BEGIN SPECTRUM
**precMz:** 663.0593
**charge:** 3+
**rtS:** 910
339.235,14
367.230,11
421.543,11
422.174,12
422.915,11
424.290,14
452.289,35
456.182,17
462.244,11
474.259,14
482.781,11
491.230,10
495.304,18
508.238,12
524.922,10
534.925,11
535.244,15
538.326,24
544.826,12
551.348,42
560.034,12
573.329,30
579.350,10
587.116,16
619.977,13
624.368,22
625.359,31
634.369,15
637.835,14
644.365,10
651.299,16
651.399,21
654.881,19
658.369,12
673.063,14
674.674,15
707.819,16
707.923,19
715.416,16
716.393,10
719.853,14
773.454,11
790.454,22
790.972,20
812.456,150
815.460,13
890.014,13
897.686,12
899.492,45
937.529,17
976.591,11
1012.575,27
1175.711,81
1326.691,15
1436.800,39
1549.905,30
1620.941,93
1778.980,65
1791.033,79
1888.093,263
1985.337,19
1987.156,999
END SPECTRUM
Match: VPGIALPKAQLSPAAVEIGR
Probability correct: 99%
Modified residues: none
Molecular formula: C90H155N25O25
Intensity explained: 75%
Backbone bonds with an ion: 12 of 19
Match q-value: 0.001
Neutral mass: 1986.156 Da
Order taken from the database: G3-I4, P7-Q10, E17-R20
Ions assigned:
a4	339.24
b4	367.23
y4	474.26
b6	551.35
y5	573.33
b12-H2O 2+	579.35
int(PKAQLS)	625.36
y6	644.37
b15 2+	707.92
y7	715.42
y8	812.46
y9	899.49
y10	1012.58
b12	1175.71
y14	1436.80
y15	1549.91
y16	1620.94
y18	1791.03
y19	1888.09
prec	1987.16

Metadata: Proteins were cut into peptides with trypsin. Spectra from timsTOF Pro, fragmentation method CID.